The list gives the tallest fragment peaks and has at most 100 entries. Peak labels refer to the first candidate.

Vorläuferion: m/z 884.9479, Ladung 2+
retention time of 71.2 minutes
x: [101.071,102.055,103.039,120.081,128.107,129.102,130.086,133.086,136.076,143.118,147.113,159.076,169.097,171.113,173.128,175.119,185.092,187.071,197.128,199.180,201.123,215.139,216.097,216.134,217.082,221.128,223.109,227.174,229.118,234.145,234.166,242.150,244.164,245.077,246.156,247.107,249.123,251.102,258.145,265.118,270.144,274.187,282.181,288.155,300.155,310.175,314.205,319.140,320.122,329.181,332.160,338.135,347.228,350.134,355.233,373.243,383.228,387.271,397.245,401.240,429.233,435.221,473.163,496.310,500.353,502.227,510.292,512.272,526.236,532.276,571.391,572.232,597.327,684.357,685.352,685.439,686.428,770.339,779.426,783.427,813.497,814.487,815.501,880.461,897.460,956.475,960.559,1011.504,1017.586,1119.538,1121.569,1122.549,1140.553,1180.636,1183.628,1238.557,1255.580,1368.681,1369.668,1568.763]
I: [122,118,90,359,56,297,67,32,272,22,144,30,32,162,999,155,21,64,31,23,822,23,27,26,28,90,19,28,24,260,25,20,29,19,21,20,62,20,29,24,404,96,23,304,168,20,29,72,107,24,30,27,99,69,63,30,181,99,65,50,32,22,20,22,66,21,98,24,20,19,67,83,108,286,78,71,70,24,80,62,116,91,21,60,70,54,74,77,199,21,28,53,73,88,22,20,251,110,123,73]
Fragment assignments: 147.11 -> y1 | 234.15 -> y2 | 347.23 -> y3 | 510.29 -> y4 | 597.33 -> y5 | 684.36 -> y6 | 783.43 -> y7 | 897.46 -> y8 | 1011.50 -> y9 | 1140.55 -> y10 | 1255.58 -> y11 | 1568.76 -> y14 | 201.12 -> b2 | 288.16 -> b3 | 401.24 -> b4 | 129.10 -> y1-18 | 130.09 -> y1-17 | 216.13 -> y2-18 | 1122.55 -> y10-18 | 1238.56 -> y11-17 | 270.14 -> b3-18 | 383.23 -> b4-18 | 496.31 -> b5-18 | 173.13 -> a2 | 373.24 -> a4 | 199.18 -> internal LL-28 | 217.08 -> internal DE-28 | 223.11 -> internal SY-28 | 227.17 -> internal LL | 229.12 -> internal LD | 245.08 -> internal DE | 251.10 -> internal SY | 314.21 -> internal SLL | 320.12 -> internal SSY-18 | 338.14 -> internal SSY | 429.23 -> internal SLLD | 473.16 -> internal DENN | 102.06 -> immonium E | 136.08 -> immonium Y
Proposed peptide: TVSLLDENNVSSYLSK - very strong, 99%
PTMs: none | Share of listed intensity explained: 59% | Bond coverage: 14 of 15 | From protein: DNA-dependent protein kinase catalytic subunit (PRKDC, P78527) | Measured neutral mass: 1767.881 Da | Residues whose order the peaks leave open: T1-V2

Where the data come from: Source organism: Homo sapiens. Sample conditions: material: cells; health: clear cell renal cell carcinoma; treatment: anti-HIF2A pull-down. Digest: trypsin. Instrument: Q Exactive; fragmentation: HCD.